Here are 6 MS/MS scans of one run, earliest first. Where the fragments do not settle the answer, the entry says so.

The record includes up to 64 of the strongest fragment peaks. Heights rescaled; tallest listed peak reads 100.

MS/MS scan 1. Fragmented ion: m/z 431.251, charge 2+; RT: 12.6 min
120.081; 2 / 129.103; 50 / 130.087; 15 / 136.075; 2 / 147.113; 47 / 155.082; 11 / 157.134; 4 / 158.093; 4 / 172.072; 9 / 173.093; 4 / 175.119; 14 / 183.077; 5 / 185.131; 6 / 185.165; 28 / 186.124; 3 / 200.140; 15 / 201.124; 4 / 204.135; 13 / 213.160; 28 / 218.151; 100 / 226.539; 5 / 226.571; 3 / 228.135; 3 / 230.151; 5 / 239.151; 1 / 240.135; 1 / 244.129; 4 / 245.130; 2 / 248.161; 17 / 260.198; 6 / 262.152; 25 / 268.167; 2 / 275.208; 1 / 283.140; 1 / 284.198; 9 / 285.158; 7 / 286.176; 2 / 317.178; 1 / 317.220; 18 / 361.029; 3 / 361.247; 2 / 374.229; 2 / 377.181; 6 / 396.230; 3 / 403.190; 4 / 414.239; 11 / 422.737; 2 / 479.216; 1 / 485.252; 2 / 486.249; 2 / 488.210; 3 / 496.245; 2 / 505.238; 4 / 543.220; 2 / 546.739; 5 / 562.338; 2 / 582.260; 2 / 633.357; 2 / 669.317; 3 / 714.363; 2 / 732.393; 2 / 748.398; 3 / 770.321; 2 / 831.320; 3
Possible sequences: {"NGKWTKK": "85%", "another sequence or form": "15%"}
Monoisotopic mass: 860.4868 Da; Taxon: Fervidobacterium pennivorans
Identified fragments:
120.081; 2 = unassigned / 129.103; 50 = y(1)-H2O / 130.087; 15 = y(1)-NH3 / 136.075; 2 = unassigned / 147.113; 47 = y(1) / 155.082; 11 = unassigned / 157.134; 4 = unassigned / 158.093; 4 = unassigned / 172.072; 9 = b(2) / 173.093; 4 = unassigned / 175.119; 14 = unassigned / 183.077; 5 = unassigned / 185.131; 6 = unassigned / 185.165; 28 = unassigned / 186.124; 3 = unassigned / 200.140; 15 = unassigned / 201.124; 4 = unassigned / 204.135; 13 = unassigned / 213.160; 28 = unassigned / 218.151; 100 = unassigned / 226.539; 5 = unassigned / 226.571; 3 = unassigned / 228.135; 3 = unassigned / 230.151; 5 = unassigned / 239.151; 1 = unassigned / 240.135; 1 = unassigned / 244.129; 4 = unassigned / 245.130; 2 = unassigned / 248.161; 17 = unassigned / 260.198; 6 = unassigned / 262.152; 25 = unassigned / 268.167; 2 = unassigned / 275.208; 1 = y(2) / 283.140; 1 = b(3)-NH3 / 284.198; 9 = unassigned / 285.158; 7 = unassigned / 286.176; 2 = unassigned / 317.178; 1 = unassigned / 317.220; 18 = unassigned / 361.029; 3 = unassigned / 361.247; 2 = unassigned / 374.229; 2 = y(6)++ / 377.181; 6 = unassigned / 396.230; 3 = unassigned / 403.190; 4 = unassigned / 414.239; 11 = unassigned / 422.737; 2 = p-NH3++ / 479.216; 1 = unassigned / 485.252; 2 = unassigned / 486.249; 2 = b(4) / 488.210; 3 = unassigned / 496.245; 2 = unassigned / 505.238; 4 = unassigned / 543.220; 2 = unassigned / 546.739; 5 = unassigned / 562.338; 2 = y(4) / 582.260; 2 = unassigned / 633.357; 2 = unassigned / 669.317; 3 = unassigned / 714.363; 2 = unassigned / 732.393; 2 = unassigned / 748.398; 3 = unassigned / 770.321; 2 = unassigned / 831.320; 3 = unassigned

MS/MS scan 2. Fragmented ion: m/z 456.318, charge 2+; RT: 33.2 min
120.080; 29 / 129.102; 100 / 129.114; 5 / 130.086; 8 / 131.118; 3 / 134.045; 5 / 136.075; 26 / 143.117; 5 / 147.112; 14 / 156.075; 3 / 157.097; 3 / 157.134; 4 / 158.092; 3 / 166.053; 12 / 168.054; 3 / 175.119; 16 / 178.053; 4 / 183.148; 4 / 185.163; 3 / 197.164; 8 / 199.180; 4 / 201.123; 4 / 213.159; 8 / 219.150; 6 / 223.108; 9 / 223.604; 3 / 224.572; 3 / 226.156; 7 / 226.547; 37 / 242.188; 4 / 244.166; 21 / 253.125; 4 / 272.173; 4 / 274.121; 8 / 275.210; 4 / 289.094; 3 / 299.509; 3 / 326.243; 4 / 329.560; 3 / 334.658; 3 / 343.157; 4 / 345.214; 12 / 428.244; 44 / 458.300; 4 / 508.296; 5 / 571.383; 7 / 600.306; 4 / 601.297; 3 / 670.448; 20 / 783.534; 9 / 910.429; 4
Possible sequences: {"KIVLITPK": "99%"}
Monoisotopic mass: 910.6215 Da; Taxon: Fervidobacterium pennivorans
Identified fragments:
120.080; 29 = unassigned / 129.102; 100 = y(1)-H2O / 129.114; 5 = unassigned / 130.086; 8 = y(1)-NH3 / 131.118; 3 = unassigned / 134.045; 5 = unassigned / 136.075; 26 = unassigned / 143.117; 5 = unassigned / 147.112; 14 = y(1) / 156.075; 3 = unassigned / 157.097; 3 = unassigned / 157.134; 4 = unassigned / 158.092; 3 = unassigned / 166.053; 12 = unassigned / 168.054; 3 = unassigned / 175.119; 16 = unassigned / 178.053; 4 = unassigned / 183.148; 4 = unassigned / 185.163; 3 = unassigned / 197.164; 8 = unassigned / 199.180; 4 = unassigned / 201.123; 4 = unassigned / 213.159; 8 = unassigned / 219.150; 6 = unassigned / 223.108; 9 = unassigned / 223.604; 3 = unassigned / 224.572; 3 = unassigned / 226.156; 7 = y(2)-H2O / 226.547; 37 = unassigned / 242.188; 4 = b(2) / 244.166; 21 = y(2) / 253.125; 4 = unassigned / 272.173; 4 = unassigned / 274.121; 8 = unassigned / 275.210; 4 = b(5)-H2O++ / 289.094; 3 = unassigned / 299.509; 3 = unassigned / 326.243; 4 = int(IVL) / 329.560; 3 = unassigned / 334.658; 3 = unassigned / 343.157; 4 = unassigned / 345.214; 12 = y(3) / 428.244; 44 = unassigned / 458.300; 4 = y(4) / 508.296; 5 = unassigned / 571.383; 7 = y(5) / 600.306; 4 = unassigned / 601.297; 3 = unassigned / 670.448; 20 = y(6) / 783.534; 9 = y(7) / 910.429; 4 = unassigned

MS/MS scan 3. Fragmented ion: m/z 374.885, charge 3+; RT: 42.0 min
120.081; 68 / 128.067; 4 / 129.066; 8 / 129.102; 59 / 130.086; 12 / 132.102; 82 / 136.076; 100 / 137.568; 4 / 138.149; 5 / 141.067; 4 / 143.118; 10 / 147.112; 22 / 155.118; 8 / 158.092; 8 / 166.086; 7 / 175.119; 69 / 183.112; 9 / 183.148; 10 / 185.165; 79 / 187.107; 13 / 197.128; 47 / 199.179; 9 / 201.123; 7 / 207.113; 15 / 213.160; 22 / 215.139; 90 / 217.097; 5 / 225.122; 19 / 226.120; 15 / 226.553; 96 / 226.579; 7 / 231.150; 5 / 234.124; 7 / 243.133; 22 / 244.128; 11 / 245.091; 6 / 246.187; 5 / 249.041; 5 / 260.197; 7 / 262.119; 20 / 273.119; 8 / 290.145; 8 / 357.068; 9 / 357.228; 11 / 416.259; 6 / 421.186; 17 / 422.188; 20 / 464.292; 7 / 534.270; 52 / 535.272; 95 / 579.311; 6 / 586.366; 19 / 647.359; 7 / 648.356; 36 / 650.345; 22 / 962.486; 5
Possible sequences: unassigned

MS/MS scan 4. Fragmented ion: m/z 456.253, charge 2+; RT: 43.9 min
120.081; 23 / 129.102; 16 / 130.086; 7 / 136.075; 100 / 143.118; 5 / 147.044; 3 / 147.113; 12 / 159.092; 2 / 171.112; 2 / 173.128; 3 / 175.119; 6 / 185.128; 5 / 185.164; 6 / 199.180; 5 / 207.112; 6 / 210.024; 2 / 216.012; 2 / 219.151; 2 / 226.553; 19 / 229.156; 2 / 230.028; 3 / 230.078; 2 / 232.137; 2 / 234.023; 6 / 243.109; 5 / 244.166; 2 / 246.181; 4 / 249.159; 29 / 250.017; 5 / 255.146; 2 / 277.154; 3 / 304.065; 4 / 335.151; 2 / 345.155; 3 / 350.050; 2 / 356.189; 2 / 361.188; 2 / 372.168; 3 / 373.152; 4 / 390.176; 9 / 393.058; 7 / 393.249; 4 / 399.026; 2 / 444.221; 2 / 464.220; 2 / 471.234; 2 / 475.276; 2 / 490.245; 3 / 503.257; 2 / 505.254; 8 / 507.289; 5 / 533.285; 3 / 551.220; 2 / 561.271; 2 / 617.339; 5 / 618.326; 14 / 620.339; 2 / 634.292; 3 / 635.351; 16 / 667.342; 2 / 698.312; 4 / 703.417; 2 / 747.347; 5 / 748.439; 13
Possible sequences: {"YLQNFVK": "95%"}
Monoisotopic mass: 910.4913 Da; Taxon: Fervidobacterium pennivorans
Identified fragments:
120.081; 23 = immonium F / 129.102; 16 = y(1)-H2O / 130.086; 7 = y(1)-NH3 / 136.075; 100 = immonium Y / 143.118; 5 = unassigned / 147.044; 3 = unassigned / 147.113; 12 = y(1) / 159.092; 2 = unassigned / 171.112; 2 = unassigned / 173.128; 3 = unassigned / 175.119; 6 = unassigned / 185.128; 5 = unassigned / 185.164; 6 = unassigned / 199.180; 5 = unassigned / 207.112; 6 = unassigned / 210.024; 2 = unassigned / 216.012; 2 = unassigned / 219.151; 2 = unassigned / 226.553; 19 = unassigned / 229.156; 2 = y(2)-NH3 / 230.028; 3 = unassigned / 230.078; 2 = unassigned / 232.137; 2 = unassigned / 234.023; 6 = unassigned / 243.109; 5 = int(QN) / 244.166; 2 = unassigned / 246.181; 4 = y(2) / 249.159; 29 = a(2) / 250.017; 5 = unassigned / 255.146; 2 = unassigned / 277.154; 3 = b(2) / 304.065; 4 = unassigned / 335.151; 2 = unassigned / 345.155; 3 = unassigned / 350.050; 2 = unassigned / 356.189; 2 = unassigned / 361.188; 2 = int(NFV) / 372.168; 3 = unassigned / 373.152; 4 = unassigned / 390.176; 9 = int(QNF) / 393.058; 7 = unassigned / 393.249; 4 = y(3) / 399.026; 2 = unassigned / 444.221; 2 = unassigned / 464.220; 2 = unassigned / 471.234; 2 = unassigned / 475.276; 2 = unassigned / 490.245; 3 = unassigned / 503.257; 2 = int(LQNF) / 505.254; 8 = unassigned / 507.289; 5 = y(4) / 533.285; 3 = unassigned / 551.220; 2 = unassigned / 561.271; 2 = unassigned / 617.339; 5 = unassigned / 618.326; 14 = y(5)-NH3 / 620.339; 2 = unassigned / 634.292; 3 = unassigned / 635.351; 16 = y(5) / 667.342; 2 = unassigned / 698.312; 4 = unassigned / 703.417; 2 = unassigned / 747.347; 5 = unassigned / 748.439; 13 = y(6)

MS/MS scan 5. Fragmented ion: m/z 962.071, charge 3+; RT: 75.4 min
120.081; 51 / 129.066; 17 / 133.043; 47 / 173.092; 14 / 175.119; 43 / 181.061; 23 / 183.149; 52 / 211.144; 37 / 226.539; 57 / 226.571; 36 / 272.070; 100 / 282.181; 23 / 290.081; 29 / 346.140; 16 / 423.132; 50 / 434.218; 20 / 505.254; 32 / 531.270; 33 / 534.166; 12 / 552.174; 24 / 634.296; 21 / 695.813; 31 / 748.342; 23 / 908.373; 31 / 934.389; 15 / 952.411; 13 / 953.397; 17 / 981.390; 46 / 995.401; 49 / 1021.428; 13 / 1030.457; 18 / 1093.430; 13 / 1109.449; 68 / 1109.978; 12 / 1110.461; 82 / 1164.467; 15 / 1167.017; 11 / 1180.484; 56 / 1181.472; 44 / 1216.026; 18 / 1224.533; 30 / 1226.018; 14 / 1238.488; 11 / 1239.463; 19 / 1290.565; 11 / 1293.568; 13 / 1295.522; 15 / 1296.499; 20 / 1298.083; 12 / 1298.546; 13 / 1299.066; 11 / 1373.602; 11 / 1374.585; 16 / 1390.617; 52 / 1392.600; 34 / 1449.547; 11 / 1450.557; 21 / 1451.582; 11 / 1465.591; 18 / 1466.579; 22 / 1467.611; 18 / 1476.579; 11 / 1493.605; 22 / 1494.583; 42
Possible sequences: unassigned

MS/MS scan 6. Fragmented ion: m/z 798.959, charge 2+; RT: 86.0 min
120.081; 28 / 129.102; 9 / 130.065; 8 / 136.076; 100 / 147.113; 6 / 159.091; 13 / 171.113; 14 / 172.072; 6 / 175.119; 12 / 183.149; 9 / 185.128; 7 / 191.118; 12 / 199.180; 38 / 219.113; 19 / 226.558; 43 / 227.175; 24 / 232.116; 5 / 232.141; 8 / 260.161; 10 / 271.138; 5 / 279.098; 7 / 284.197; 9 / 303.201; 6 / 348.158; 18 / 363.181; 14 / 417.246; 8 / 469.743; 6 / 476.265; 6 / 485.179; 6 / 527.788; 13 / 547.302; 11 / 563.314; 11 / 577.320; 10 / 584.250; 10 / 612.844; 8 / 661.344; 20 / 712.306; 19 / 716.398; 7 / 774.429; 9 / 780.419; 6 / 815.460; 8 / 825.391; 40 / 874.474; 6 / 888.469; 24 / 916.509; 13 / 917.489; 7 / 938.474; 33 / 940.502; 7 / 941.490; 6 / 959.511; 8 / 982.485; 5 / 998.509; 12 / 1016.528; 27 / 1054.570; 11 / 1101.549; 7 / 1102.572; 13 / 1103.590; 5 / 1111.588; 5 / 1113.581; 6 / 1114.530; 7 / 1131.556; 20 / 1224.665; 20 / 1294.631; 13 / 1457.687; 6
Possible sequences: unassigned
Some peaks fit a peptide that may have been co-isolated: M[Oxidation]AHEVGALLYYDGANLNAIMGR (3+, m/z 799.05): 175.119 -> y(1), 232.141 -> y(2), 363.181 -> y(3), 476.265 -> y(4), 485.179 -> b(4), 547.302 -> y(5), 584.250 -> b(5), 661.344 -> y(6), 712.306 -> b(7), 774.429 -> y(7), 825.391 -> b(8), 888.469 -> y(8), 938.474 -> b(9), 959.511 -> y(9), 1016.528 -> y(10), 1131.556 -> y(11), 1457.687 -> y(13)

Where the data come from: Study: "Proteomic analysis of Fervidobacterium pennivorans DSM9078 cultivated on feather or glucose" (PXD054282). Material from Fervidobacterium pennivorans DSM 9078 was analysed. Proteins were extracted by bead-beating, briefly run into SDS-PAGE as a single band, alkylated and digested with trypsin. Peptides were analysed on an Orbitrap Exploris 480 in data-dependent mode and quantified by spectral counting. Conditions of this sample: strain: DSM 9078; genome: CP003260. The digest was prepared with trypsin. Source instrument: Orbitrap Exploris 480.